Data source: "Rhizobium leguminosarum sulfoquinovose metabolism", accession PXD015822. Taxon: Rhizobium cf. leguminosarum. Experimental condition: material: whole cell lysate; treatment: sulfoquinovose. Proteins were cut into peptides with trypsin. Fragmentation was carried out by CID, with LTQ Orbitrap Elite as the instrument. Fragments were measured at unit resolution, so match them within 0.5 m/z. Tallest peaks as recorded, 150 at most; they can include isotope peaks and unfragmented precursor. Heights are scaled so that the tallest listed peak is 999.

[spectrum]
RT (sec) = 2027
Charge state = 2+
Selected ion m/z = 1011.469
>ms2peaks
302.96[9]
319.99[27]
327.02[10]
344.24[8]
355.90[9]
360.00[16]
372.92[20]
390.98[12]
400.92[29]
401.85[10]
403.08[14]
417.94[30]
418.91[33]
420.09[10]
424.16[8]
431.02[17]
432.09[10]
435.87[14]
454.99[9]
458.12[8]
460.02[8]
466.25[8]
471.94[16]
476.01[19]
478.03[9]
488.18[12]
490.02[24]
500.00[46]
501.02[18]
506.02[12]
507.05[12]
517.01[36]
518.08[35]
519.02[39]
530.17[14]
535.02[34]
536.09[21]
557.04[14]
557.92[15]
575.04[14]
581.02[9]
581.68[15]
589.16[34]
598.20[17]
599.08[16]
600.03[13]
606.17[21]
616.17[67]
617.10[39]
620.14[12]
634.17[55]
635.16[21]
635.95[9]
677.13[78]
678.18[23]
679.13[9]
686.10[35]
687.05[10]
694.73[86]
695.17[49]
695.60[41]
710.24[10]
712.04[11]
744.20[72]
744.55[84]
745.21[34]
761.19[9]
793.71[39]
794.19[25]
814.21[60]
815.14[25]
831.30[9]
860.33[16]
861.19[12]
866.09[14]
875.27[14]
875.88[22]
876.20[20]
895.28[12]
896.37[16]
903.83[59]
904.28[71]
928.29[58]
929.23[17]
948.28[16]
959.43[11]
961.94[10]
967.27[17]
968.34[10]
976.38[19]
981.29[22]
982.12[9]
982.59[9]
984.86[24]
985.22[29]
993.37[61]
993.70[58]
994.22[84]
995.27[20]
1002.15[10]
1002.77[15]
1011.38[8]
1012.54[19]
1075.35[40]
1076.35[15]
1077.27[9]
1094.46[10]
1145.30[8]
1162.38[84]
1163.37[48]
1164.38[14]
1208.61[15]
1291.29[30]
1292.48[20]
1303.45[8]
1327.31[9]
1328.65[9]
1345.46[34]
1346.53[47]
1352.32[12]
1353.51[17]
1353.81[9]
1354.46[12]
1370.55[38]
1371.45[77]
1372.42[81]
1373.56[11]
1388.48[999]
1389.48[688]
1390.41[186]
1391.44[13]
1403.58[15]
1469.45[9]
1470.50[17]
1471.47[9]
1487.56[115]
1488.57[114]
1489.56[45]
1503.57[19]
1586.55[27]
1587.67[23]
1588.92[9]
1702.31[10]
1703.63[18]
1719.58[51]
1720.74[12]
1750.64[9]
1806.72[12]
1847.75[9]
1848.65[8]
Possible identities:
1. SQGYVVPESFNHGTSEQR (near certain, 99%)
Mods: none
Chemical formula: C86H128N26O31
Monoisotopic mass: 2020.9239 Da
Cleavages seen: 12 of 17
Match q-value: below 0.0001
Order taken from the database: S1-Q2, G3-Y4, G13-T14, S15-E16, Q17-R18
Ions assigned: {"417.94": "b4-H2O", "418.91": "b4-NH3", "420.09": "b4-NH3 isotope", "517.01": "b5-H2O", "519.02": "y4", "535.02": "b5", "606.17": "a6", "616.17": "b6-H2O", "634.17": "b6", "635.16": "b6 isotope", "677.13": "y6", "678.18": "y6 isotope", "694.73": "y12 2+", "744.55": "y13 2+", "793.71": "y14 2+", "814.21": "y7", "815.14": "y7 isotope", "903.83": "y16 2+", "928.29": "y8", "1075.35": "y9", "1162.38": "y10", "1163.37": "y10 isotope", "1291.29": "y11", "1292.48": "y11 isotope", "1345.46": "b12", "1370.55": "y12-H2O", "1371.45": "y12-NH3", "1372.42": "y12-NH3 isotope", "1388.48": "y12", "1389.48": "y12 isotope", "1487.56": "y13", "1488.57": "y13 isotope", "1586.55": "y14", "1587.67": "y14 isotope", "1719.58": "b16", "1720.74": "b16 isotope"}